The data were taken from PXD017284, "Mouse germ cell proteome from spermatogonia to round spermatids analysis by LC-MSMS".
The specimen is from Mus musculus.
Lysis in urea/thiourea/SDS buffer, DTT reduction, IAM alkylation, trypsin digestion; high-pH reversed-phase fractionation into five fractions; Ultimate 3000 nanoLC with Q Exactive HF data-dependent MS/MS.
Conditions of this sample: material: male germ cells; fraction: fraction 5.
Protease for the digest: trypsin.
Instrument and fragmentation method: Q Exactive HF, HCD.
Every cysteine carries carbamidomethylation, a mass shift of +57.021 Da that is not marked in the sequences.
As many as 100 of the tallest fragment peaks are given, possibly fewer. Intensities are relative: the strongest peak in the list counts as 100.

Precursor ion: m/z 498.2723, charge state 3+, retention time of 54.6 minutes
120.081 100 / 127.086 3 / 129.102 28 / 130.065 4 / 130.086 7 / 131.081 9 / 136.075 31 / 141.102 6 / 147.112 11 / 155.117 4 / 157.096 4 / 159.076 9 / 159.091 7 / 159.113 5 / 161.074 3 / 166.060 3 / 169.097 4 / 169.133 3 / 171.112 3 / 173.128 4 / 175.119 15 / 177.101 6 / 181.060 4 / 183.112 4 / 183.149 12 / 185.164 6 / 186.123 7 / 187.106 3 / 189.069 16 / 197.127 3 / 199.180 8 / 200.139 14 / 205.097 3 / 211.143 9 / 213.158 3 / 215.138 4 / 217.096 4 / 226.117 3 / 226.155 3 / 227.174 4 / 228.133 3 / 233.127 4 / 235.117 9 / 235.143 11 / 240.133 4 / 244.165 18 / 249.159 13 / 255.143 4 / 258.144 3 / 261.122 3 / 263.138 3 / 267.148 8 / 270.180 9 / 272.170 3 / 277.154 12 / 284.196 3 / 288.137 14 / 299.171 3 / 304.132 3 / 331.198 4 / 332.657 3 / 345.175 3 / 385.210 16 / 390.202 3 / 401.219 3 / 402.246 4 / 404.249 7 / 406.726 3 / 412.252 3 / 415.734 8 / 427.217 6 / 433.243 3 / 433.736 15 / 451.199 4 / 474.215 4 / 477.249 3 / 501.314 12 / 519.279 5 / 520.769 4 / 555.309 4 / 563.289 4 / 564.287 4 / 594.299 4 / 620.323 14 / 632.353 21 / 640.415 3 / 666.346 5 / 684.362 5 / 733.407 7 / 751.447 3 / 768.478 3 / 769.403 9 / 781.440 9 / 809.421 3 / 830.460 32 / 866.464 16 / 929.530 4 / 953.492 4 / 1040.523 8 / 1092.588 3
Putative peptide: MGVIYVPLTDKEK
Certainty: 0.99
Could also be: none
PTMs: none
Molecular formula: C68H113N15O20S
Error: -3.8 ppm
Matched intensity: 30%
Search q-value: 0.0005
Taxon: Mus musculus
Cleavage: one end was not made by the enzyme
Order not shown by the fragments: M1-G2, K11-E12
Annotation:
| m/z | ion |
|---|---|
| 129.10 | y1-H2O |
| 130.09 | y1-NH3 |
| 136.08 | Y immonium |
| 147.11 | y1 |
| 161.07 | a2 |
| 189.07 | b2 |
| 258.14 | y2-H2O |
| 270.18 | int(GVI) |
| 288.14 | b3 |
| 345.18 | int(TDK) |
| 401.22 | b4 |
| 404.25 | y3 |
| 406.73 | y7-H2O++ |
| 415.73 | y7++ |
| 427.22 | int(PLTD) |
| 433.24 | int(GVIY) |
| 474.22 | int(TDKE) |
| 519.28 | y4 |
| 555.31 | int(PLTDK) |
| 564.29 | b5 |
| 620.32 | y5 |
| 733.41 | y6 |
| 830.46 | y7 |
| 929.53 | y8 |
| 1092.59 | y9 |